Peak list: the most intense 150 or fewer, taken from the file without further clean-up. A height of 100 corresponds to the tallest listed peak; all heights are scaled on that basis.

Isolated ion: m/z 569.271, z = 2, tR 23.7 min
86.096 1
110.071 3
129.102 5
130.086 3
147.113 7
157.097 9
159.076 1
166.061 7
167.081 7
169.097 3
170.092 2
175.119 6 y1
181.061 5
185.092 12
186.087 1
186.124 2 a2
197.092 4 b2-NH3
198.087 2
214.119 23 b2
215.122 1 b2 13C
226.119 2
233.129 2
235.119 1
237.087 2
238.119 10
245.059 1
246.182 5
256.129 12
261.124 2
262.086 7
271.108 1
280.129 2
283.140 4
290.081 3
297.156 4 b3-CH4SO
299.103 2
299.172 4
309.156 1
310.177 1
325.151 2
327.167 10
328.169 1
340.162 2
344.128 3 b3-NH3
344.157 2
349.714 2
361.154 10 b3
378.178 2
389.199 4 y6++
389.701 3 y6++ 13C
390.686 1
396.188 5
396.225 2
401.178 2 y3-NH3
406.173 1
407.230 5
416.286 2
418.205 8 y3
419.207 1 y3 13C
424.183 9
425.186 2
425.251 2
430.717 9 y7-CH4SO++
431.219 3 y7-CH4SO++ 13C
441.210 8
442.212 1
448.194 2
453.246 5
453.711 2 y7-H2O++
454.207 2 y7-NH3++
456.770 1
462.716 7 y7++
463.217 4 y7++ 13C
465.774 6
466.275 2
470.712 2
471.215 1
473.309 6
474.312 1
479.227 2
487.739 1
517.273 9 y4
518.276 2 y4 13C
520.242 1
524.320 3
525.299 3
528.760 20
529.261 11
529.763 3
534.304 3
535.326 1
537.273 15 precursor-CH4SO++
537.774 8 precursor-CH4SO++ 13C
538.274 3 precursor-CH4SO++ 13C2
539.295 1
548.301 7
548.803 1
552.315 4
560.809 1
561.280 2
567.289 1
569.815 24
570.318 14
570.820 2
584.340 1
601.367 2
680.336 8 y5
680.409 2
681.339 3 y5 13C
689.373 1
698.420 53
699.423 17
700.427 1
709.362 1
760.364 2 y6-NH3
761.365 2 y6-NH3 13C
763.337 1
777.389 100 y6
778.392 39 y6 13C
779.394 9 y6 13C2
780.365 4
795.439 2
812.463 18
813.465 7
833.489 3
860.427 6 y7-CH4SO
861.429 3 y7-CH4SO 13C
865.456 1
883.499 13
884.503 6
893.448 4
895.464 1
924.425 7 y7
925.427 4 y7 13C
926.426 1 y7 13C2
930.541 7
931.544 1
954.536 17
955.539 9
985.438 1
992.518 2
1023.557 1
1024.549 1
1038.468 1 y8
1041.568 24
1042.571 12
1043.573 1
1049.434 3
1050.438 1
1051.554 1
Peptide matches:
- VNM[+15.9949]PYVNER - 0.99
Mods: oxidation on M3
Calculated mass: 1136.5284 Da
Share of listed intensity explained: 37%
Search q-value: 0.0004
Organism: Prevotella intermedia
Precursor neutral mass: 1136.527 Da
Specificity: one end was not made by the enzyme
Residues the ladder does not order: N7-E8

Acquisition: Taxon: Prevotella intermedia ATCC 25611 = DSM 20706. Proteins were subjected to digestion with trypsin. The mass spectrometer was Orbitrap Fusion Lumos.